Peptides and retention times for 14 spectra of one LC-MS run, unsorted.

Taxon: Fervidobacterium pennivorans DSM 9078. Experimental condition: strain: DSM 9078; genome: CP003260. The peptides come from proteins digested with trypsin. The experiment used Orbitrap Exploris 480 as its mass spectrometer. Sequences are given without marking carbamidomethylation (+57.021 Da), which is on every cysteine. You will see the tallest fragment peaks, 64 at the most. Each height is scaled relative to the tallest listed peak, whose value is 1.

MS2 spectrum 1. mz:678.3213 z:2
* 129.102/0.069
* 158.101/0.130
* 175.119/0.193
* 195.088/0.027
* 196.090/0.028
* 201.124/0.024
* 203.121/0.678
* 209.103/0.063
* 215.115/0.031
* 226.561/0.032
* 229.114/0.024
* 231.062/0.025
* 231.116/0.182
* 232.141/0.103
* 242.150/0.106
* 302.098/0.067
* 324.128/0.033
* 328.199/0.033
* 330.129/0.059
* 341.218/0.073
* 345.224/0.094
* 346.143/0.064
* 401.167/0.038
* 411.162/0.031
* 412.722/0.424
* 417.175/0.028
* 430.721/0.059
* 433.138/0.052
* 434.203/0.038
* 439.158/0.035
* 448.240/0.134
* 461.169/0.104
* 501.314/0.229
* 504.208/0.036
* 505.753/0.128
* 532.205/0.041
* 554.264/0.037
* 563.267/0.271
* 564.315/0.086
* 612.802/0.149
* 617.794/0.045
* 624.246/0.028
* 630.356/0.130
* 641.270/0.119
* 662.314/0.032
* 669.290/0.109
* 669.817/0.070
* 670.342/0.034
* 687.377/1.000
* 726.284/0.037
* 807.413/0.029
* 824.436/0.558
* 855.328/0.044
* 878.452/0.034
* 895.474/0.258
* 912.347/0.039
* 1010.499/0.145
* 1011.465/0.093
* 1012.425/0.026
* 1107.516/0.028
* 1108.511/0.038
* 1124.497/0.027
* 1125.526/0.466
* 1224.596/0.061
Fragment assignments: 175.119 is y1, 195.088 is int HG, 203.121 is a2, 209.103 is int AH, 215.115 is y2-NH3, 231.062 is int DD, 231.116 is b2, 232.141 is y2, 302.098 is int DDA, 324.128 is int DAH, 328.199 is y3-NH3, 330.129 is int VDD, 345.224 is y3, 346.143 is b3, 401.167 is int VDDA, 412.722 is y8^2, 439.158 is int DDAH, 448.240 is y9^2, 461.169 is b4, 501.314 is y5, 504.208 is a5, 505.753 is y10^2, 532.205 is b5, 554.264 is y11-H2O^2, 563.267 is y11^2, 612.802 is y12^2, 630.356 is y6, 687.377 is y7, 726.284 is b7, 807.413 is y8-NH3, 824.436 is y8, 855.328 is b8, 878.452 is y9-NH3, 895.474 is y9, 912.347 is b9, 1010.499 is y10, 1107.516 is y11-H2O, 1108.511 is y11-H2O isotope, 1124.497 is b11, 1125.526 is y11, 1224.596 is y12
Assignment: MVDDAHGEGVLGR
P(correct): 99%
Eluted at 37.7 min

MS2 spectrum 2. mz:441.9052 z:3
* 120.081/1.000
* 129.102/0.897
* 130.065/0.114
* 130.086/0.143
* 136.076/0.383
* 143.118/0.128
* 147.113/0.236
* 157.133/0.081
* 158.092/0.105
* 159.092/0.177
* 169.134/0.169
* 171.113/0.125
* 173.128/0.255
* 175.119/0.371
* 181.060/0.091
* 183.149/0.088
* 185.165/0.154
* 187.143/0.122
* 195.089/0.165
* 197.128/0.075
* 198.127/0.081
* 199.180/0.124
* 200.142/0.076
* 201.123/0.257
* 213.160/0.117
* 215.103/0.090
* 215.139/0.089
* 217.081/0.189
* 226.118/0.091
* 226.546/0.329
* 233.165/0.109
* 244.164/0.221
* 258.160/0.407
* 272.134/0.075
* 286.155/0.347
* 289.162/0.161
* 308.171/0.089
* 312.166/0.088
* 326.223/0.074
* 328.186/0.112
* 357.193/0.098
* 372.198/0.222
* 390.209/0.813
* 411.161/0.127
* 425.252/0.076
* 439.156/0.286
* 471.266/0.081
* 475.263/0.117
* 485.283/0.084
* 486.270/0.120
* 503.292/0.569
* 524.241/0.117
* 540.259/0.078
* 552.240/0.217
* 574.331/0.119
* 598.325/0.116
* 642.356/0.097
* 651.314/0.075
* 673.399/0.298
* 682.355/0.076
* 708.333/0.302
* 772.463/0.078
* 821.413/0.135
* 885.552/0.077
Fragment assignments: 158.092 is y1-NH3, 175.119 is y1, 217.081 is a2, 272.134 is y2-NH3, 289.162 is y2, 308.171 is int GHL, 372.198 is y3-H2O, 390.209 is y3, 411.161 is a4, 439.156 is b4, 485.283 is y4-H2O, 486.270 is y4-NH3, 503.292 is y4, 552.240 is b5, 651.314 is b6, 673.399 is y6, 708.333 is b7, 772.463 is y7, 821.413 is b8, 885.552 is y8
Assignment: DEGHLVGLLTNR
P(correct): 99%
Eluted at 60.5 min

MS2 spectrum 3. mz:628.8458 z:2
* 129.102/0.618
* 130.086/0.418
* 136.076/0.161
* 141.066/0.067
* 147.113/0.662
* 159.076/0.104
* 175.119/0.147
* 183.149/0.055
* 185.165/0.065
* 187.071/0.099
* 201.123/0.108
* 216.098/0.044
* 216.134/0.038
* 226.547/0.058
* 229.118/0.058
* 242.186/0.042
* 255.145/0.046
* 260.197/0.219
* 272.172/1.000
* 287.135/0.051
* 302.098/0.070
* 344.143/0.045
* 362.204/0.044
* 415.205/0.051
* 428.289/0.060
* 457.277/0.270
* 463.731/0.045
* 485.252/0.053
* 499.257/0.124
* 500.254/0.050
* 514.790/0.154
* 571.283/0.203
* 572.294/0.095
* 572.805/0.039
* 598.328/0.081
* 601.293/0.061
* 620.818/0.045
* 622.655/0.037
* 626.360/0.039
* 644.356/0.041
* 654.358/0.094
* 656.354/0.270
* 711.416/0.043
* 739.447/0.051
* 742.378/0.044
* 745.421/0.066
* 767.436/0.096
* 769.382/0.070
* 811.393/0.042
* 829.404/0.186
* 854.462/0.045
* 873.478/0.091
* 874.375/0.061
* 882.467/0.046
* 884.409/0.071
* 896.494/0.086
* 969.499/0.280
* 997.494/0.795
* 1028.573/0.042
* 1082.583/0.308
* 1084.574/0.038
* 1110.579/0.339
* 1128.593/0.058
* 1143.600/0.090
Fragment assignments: 129.102 is y1-H2O, 130.086 is y1-NH3, 147.113 is y1, 201.123 is a2, 229.118 is b2, 242.186 is y2-H2O, 260.197 is y2, 344.143 is b3, 415.205 is b7^2, 428.289 is y4, 457.277 is y8^2, 463.731 is b8^2, 514.790 is y9^2, 644.356 is y6, 742.378 is b6, 811.393 is b7-H2O, 829.404 is b7, 969.499 is a9, 997.494 is b9, 1028.573 is y9, 1082.583 is a10, 1110.579 is b10, 1143.600 is y10
Assignment: IDDLRESPALK
P(correct): 99%
Eluted at 39.9 min

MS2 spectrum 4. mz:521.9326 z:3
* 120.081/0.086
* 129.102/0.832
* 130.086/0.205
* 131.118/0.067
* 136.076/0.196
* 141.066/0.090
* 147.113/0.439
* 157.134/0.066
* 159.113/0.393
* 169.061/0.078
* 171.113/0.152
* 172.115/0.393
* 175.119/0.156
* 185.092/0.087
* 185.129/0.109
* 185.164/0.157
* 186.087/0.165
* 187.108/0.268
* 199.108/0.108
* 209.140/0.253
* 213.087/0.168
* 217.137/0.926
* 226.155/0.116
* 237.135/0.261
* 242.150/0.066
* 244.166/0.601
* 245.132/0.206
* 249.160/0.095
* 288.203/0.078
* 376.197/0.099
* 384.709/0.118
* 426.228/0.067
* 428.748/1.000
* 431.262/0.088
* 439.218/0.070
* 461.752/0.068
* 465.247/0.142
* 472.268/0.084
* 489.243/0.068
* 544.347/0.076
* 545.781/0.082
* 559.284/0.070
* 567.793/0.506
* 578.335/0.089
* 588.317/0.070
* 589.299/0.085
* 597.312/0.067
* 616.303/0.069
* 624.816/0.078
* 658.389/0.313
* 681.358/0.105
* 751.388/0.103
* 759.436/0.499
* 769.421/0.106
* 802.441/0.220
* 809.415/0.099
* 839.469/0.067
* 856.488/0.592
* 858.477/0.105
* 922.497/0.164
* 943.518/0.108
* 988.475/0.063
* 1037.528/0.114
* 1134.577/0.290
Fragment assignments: 129.102 is y1-H2O, 130.086 is y1-NH3, 136.076 is imm Y, 147.113 is y1, 217.137 is a2, 245.132 is b2, 439.218 is y3, 461.752 is y7^2, 559.284 is y9-NH3^2, 567.793 is y9^2, 616.303 is y10-NH3^2, 624.816 is y10^2, 681.358 is y5, 809.415 is y6, 922.497 is y7, 1037.528 is y8, 1134.577 is y9
Assignment: MLANPDLQNKYEK
P(correct): 99%
Eluted at 33.7 min

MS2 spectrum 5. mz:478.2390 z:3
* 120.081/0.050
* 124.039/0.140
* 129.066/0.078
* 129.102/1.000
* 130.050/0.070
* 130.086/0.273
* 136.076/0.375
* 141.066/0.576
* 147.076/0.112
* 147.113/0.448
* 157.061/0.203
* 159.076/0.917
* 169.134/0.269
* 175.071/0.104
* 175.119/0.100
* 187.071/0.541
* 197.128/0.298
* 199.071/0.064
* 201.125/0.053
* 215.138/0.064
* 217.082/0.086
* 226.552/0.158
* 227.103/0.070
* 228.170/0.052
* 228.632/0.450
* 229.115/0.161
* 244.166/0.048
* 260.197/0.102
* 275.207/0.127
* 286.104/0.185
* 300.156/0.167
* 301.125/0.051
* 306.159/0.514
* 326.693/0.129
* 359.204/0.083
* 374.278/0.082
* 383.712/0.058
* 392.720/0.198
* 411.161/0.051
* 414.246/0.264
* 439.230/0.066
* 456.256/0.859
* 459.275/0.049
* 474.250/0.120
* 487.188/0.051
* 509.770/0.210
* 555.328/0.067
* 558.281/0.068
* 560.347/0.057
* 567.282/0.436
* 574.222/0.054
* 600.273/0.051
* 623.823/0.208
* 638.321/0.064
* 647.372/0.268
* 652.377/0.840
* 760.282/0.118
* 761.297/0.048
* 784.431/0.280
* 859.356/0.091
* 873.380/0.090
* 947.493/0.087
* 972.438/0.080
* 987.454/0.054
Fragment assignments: 129.102 is y1-H2O, 130.086 is y1-NH3, 136.076 is imm Y, 147.113 is y1, 159.076 is a2, 187.071 is b2, 275.207 is y2, 300.156 is b3, 374.278 is y3, 383.712 is y7-H2O^2, 392.720 is y7^2, 411.161 is int HSGE, 474.250 is y8^2, 509.770 is y9^2, 558.281 is y10-H2O^2, 567.282 is y10^2, 623.823 is y11^2, 647.372 is y6, 784.431 is y7, 873.380 is b8, 947.493 is y8
Assignment: GEIDAYHSGEVKK
P(correct): 99%
Eluted at 17.8 min

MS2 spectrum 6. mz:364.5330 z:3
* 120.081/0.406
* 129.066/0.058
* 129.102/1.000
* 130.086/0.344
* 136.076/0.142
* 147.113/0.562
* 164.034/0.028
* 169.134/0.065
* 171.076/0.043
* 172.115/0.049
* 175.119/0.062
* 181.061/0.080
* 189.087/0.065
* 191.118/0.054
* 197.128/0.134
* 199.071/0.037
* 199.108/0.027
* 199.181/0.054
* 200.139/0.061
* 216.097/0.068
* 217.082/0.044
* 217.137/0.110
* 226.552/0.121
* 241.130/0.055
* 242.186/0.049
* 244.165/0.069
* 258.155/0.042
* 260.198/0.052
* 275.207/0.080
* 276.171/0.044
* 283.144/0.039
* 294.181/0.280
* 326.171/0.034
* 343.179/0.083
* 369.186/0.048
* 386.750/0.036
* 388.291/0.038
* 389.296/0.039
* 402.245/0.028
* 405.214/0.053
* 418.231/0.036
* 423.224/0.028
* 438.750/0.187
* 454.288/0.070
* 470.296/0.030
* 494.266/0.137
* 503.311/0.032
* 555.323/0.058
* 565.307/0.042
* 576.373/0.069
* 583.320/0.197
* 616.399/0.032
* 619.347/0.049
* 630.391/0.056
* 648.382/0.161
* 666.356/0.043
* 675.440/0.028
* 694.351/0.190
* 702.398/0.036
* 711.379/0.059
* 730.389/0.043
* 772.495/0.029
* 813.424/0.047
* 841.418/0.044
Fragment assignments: 120.081 is imm F, 129.102 is y1-H2O, 130.086 is y1-NH3, 147.113 is y1, 199.071 is b2-NH3, 216.097 is b2, 276.171 is y2-H2O, 294.181 is y2, 326.171 is int PVE, 405.214 is y3-H2O, 423.224 is y3, 438.750 is y7^2, 494.266 is y8-NH3^2, 619.347 is y5
Assignment: SQTRPVEFK
P(correct): 99%
Eluted at 19.8 min

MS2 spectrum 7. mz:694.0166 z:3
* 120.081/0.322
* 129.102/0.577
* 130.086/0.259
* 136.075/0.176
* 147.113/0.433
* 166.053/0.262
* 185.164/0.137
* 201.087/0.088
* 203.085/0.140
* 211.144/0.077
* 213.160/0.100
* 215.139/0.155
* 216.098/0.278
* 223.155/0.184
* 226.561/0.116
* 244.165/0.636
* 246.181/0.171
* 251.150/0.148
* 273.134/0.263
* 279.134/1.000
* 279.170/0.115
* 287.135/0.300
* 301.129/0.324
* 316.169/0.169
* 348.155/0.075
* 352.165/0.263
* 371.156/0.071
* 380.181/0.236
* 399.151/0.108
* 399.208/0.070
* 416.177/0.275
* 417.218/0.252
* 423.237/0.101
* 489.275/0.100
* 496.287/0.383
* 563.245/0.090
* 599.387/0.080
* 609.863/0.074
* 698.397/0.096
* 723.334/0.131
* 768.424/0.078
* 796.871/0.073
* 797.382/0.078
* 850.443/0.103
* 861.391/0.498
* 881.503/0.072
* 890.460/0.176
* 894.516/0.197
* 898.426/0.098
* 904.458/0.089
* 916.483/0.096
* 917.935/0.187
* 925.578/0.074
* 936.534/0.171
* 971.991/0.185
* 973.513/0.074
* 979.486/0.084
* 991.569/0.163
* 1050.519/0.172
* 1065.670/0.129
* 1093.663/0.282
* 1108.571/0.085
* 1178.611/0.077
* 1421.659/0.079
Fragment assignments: 120.081 is imm F, 129.102 is y1-H2O, 130.086 is y1-NH3, 136.075 is imm Y, 147.113 is y1, 246.181 is y2, 273.134 is a2, 301.129 is b2, 609.863 is y10^2, 723.334 is b12^2, 768.424 is y13^2, 796.871 is b13^2, 861.391 is b14^2, 890.460 is y15^2, 917.935 is b15^2, 971.991 is y16^2
Assignment: HYEDTSELRVNTFELVK
P(correct): 99%
Eluted at 59.6 min

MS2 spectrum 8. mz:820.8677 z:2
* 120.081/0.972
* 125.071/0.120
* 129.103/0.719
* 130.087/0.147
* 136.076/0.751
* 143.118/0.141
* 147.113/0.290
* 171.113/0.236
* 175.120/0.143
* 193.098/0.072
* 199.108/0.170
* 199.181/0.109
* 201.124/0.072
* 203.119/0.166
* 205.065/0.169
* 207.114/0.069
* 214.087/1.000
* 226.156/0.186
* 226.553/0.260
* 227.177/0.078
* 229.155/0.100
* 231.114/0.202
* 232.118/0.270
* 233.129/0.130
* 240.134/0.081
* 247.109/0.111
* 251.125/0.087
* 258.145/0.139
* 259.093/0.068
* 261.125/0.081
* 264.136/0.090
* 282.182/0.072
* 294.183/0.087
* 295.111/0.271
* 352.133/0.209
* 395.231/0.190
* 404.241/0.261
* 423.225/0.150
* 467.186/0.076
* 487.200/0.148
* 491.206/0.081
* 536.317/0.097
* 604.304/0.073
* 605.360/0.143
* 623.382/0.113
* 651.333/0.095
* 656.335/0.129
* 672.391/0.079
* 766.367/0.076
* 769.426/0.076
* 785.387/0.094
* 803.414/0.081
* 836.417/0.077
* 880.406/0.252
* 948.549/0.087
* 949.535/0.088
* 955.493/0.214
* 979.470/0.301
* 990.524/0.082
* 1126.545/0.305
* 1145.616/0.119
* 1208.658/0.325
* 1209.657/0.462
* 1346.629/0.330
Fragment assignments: 120.081 is imm F, 129.103 is y1-H2O, 130.087 is y1-NH3, 136.076 is imm Y, 147.113 is y1, 231.114 is b2-CH4SO, 258.145 is y2-H2O, 295.111 is b2, 352.133 is b3, 423.225 is y3, 651.333 is y5, 766.367 is y6, 880.406 is y7, 979.470 is y8, 1126.545 is y9, 1346.629 is y11
Assignment: FM[Oxidation]GYFVNDDLFEK
P(correct): 99%
Eluted at 84.0 min

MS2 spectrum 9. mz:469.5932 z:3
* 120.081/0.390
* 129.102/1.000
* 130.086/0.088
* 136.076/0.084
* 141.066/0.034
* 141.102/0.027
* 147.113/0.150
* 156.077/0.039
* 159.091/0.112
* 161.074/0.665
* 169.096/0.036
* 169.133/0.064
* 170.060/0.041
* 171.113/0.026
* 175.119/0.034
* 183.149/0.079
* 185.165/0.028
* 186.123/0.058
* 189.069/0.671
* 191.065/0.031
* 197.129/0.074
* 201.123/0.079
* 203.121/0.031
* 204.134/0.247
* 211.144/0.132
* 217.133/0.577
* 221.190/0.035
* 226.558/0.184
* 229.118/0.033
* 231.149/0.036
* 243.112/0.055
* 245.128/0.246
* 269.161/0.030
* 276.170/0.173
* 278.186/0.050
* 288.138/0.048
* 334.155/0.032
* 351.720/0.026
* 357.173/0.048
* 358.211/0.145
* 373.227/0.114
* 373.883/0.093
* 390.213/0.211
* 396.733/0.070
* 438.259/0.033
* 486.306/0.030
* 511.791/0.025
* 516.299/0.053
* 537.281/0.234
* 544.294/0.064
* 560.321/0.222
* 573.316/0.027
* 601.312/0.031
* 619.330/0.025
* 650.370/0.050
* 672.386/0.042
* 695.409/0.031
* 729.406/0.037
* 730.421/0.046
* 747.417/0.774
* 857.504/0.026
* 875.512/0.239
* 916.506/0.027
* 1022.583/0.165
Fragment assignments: 120.081 is imm F, 129.102 is y1-H2O, 130.086 is y1-NH3, 147.113 is y1, 159.091 is imm W, 161.074 is a2, 169.133 is int VP-CO, 183.149 is int PI-CO, 186.123 is y2-H2O, 189.069 is b2, 197.129 is int VP, 204.134 is y2, 211.144 is int PI, 217.133 is int PF-CO, 245.128 is int PF, 276.170 is int FK, 288.138 is b3, 334.155 is int FW, 358.211 is int PIF, 373.883 is y9^3, 390.213 is y3, 438.259 is y7^2, 486.306 is int FKPI, 511.791 is y8^2, 537.281 is y4, 544.294 is int PIFW, 560.321 is y9^2, 601.312 is int PIFWG, 650.370 is y5, 747.417 is y6, 875.512 is y7, 1022.583 is y8
Assignment: GMVPFKPIFWGK
P(correct): 99%
Eluted at 79.5 min

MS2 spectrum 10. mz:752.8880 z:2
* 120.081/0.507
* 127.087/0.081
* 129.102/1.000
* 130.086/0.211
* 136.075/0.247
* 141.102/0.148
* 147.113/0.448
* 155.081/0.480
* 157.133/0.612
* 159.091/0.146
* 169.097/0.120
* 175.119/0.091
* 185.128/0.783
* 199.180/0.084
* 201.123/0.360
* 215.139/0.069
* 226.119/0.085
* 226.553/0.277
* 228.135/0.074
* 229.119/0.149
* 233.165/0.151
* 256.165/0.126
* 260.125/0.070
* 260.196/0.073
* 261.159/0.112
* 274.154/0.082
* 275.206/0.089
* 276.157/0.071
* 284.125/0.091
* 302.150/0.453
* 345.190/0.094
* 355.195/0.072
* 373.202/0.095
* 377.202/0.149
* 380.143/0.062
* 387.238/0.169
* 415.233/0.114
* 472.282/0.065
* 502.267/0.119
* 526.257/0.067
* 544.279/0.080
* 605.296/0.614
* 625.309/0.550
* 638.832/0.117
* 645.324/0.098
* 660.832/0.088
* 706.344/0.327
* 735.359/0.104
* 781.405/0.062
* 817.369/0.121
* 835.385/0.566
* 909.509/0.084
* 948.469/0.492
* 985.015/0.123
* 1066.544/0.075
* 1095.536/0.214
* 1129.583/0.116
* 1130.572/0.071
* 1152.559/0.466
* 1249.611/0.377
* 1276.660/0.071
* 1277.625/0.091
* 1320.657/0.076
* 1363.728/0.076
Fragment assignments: 120.081 is imm F, 127.087 is int PG-CO, 129.102 is y1-H2O, 130.086 is y1-NH3, 141.102 is int AP-CO, 147.113 is y1, 155.081 is int PG, 157.133 is a2, 169.097 is int AP, 185.128 is b2, 226.119 is int APG, 233.165 is int FI-CO, 256.165 is b3, 261.159 is int FI, 276.157 is y2, 302.150 is int PGF, 377.202 is y3, 415.233 is int PGFI, 544.279 is int PGFIE, 605.296 is y5, 625.309 is y11^2, 645.324 is int PGFIET, 660.832 is y12^2, 706.344 is y6, 817.369 is y7-H2O, 835.385 is y7, 948.469 is y8, 1095.536 is y9, 1152.559 is y10, 1249.611 is y11, 1320.657 is y12
Assignment: AIAPGFIETPMTEK
P(correct): 99%
Eluted at 70.8 min

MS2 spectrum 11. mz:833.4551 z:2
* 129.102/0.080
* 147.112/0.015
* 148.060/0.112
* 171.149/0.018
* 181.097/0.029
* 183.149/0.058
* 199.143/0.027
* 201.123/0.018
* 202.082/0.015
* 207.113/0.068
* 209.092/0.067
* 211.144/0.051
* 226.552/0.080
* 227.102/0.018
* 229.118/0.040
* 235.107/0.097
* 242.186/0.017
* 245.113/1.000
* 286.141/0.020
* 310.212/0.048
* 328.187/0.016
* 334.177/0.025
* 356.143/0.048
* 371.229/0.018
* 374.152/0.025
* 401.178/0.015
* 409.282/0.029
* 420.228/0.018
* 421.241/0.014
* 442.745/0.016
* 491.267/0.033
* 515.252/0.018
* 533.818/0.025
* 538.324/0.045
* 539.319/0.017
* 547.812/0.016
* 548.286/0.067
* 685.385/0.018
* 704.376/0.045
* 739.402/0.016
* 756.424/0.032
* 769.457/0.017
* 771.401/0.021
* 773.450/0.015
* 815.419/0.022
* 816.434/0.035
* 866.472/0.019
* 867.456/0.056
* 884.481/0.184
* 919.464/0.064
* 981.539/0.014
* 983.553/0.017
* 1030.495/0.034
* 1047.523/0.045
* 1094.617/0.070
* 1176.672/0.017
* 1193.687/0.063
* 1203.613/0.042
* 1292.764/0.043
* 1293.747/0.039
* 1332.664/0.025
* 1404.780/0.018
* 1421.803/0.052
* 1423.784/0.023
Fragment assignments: 148.060 is y1, 171.149 is int VV-CO, 183.149 is int PI-CO, 199.143 is int VV, 201.123 is int IS, 202.082 is int SN, 211.144 is int PI, 227.102 is y2-H2O, 229.118 is int VE, 242.186 is b2, 245.113 is y2, 310.212 is int PIV, 328.187 is int VVE, 356.143 is y3-H2O, 371.229 is b3, 374.152 is y3, 401.178 is int SNAQ, 409.282 is int PIVV, 442.745 is b8^2, 491.267 is b9^2, 538.324 is int PIVVE, 547.812 is b10^2, 685.385 is b6, 739.402 is b7-NH3, 756.424 is b7, 866.472 is b8-H2O, 867.456 is b8-NH3, 884.481 is b8, 981.539 is b9, 1094.617 is b10, 1193.687 is b11, 1292.764 is b12, 1404.780 is b13-NH3, 1421.803 is b13
Assignment: LKEISNAQPIVVEPE
P(correct): 99%
Eluted at 56.6 min

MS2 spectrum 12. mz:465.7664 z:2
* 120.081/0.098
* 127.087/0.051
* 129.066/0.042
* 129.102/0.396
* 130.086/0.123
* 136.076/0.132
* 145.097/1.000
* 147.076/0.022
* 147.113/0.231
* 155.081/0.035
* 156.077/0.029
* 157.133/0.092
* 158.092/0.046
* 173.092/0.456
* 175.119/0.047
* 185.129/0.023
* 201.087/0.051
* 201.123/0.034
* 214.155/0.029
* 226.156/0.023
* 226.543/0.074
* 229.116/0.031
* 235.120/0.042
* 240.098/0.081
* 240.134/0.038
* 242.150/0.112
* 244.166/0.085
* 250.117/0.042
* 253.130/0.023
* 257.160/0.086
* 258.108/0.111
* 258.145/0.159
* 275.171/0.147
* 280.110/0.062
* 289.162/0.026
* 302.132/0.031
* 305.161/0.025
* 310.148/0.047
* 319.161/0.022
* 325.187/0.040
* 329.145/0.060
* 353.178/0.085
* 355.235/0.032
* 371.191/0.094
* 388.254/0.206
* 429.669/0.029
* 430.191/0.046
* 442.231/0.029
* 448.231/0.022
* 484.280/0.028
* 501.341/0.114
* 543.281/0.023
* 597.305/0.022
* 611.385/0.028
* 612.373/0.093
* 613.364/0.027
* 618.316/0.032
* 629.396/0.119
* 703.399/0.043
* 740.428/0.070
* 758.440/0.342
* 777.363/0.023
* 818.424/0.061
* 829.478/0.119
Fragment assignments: 129.102 is y1-H2O, 130.086 is y1-NH3, 145.097 is a2, 147.113 is y1, 155.081 is b2-H2O, 173.092 is b2, 201.087 is int AE, 214.155 is int QI-CO, 240.098 is int EQ-H2O, 242.150 is int QI, 257.160 is y2-H2O, 258.108 is int EQ, 258.145 is y2-NH3, 275.171 is y2, 302.132 is b3, 329.145 is int AEQ, 355.235 is int QIL, 371.191 is int EQI, 388.254 is y3, 430.191 is b4, 442.231 is int AEQI, 484.280 is int EQIL, 501.341 is y4, 543.281 is b5, 612.373 is y5-NH3, 629.396 is y5, 740.428 is y6-H2O, 758.440 is y6, 829.478 is y7
Assignment: TAEQILQK
P(correct): 99%
Eluted at 25.6 min

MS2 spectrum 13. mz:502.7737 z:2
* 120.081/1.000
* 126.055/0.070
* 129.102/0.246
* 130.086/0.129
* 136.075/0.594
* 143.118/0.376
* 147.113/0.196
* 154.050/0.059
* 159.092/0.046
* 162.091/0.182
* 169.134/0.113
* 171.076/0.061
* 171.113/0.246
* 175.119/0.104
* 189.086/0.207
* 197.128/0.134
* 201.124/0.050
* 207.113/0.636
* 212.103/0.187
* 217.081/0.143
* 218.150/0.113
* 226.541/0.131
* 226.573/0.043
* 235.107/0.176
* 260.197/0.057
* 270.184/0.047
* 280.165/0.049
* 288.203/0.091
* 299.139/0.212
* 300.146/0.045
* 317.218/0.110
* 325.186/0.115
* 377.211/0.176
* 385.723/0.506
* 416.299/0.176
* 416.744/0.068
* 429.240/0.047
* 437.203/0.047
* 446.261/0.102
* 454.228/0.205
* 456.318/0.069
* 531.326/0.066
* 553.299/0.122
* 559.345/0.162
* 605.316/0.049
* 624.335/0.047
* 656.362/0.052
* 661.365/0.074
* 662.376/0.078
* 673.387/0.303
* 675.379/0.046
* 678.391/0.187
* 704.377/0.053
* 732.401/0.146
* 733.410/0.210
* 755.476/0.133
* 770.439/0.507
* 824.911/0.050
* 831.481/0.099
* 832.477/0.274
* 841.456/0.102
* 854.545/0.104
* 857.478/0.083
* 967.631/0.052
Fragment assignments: 120.081 is imm F, 129.102 is y1-H2O, 130.086 is y1-NH3, 143.118 is int VA-CO, 147.113 is y1, 171.113 is int VA, 201.124 is y2-NH3, 207.113 is a2, 212.103 is int PN, 218.150 is y2, 235.107 is b2, 317.218 is y3, 325.186 is int PNL, 377.211 is y7-NH3^2, 385.723 is y7^2, 429.240 is y8^2, 446.261 is y4, 454.228 is int PNLE, 553.299 is int PNLEV, 559.345 is y5, 624.335 is int PNLEVA, 656.362 is y6-NH3, 673.387 is y6, 770.439 is y7, 857.478 is y8
Assignment: FSPNLEVAK
P(correct): 99%
Eluted at 44.8 min

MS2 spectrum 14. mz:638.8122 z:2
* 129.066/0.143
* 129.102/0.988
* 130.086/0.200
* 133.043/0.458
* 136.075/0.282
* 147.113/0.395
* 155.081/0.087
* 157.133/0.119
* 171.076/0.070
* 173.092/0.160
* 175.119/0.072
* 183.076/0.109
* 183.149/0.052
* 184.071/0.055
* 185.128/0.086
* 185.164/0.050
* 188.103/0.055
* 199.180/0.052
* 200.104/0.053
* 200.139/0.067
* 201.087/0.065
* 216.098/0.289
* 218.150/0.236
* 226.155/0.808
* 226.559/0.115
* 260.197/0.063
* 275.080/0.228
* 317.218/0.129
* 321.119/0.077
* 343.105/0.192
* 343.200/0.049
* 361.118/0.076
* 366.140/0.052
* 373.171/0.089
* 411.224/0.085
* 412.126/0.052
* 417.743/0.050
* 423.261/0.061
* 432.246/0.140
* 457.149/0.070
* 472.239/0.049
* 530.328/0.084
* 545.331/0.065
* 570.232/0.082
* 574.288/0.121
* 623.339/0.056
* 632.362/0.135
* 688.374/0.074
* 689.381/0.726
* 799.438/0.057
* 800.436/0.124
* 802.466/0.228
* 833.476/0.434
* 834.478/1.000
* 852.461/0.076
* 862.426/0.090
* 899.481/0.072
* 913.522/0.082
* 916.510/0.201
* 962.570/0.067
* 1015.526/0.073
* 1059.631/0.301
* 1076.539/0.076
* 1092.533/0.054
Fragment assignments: 129.102 is y1-H2O, 130.086 is y1-NH3, 133.043 is imm C(cam), 147.113 is y1, 173.092 is a2, 183.076 is b2-H2O, 200.139 is y2-H2O, 201.087 is b2, 218.150 is y2, 317.218 is y3, 343.105 is b3-H2O, 361.118 is b3, 373.171 is int GSID, 432.246 is y4, 457.149 is b4-H2O, 545.331 is y5, 570.232 is b5-H2O, 574.288 is y11^2, 632.362 is y6, 689.381 is y7, 802.466 is y8, 899.481 is y9-NH3, 916.510 is y9, 1076.539 is y10
Assignment: EACNLGSIDVAK
P(correct): 99%
Eluted at 43.8 min